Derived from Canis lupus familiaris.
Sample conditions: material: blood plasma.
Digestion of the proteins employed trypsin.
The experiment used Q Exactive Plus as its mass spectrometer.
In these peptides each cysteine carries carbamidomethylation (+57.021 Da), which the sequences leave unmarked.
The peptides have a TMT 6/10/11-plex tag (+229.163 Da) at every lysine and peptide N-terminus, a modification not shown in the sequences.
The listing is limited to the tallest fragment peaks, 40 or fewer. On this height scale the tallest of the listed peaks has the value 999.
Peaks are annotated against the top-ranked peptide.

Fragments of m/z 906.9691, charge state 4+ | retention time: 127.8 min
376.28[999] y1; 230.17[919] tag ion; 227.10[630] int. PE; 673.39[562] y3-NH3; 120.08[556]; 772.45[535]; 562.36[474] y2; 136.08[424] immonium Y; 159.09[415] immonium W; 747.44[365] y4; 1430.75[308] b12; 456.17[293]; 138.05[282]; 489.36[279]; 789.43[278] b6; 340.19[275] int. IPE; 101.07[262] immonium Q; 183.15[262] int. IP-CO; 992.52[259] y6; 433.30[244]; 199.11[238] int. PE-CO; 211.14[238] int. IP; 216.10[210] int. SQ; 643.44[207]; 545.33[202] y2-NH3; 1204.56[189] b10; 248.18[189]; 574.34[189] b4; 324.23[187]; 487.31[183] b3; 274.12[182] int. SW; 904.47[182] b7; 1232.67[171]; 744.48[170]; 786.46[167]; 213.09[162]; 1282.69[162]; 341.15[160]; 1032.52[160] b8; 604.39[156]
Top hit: GSLSSQN[+0.9840]QDGILSQSWYIPELVNMGQWK
How sure: 85%
Alternative assignments: none of these [15%]
Modified residues: deamidation on N7; Formula: C156[13C]8H252N38[15N]2O50S; Source protein: Complement C3 (C3, A0A8C0NYP3); Position in protein: 227-254; Measured neutral mass: 3623.847 Da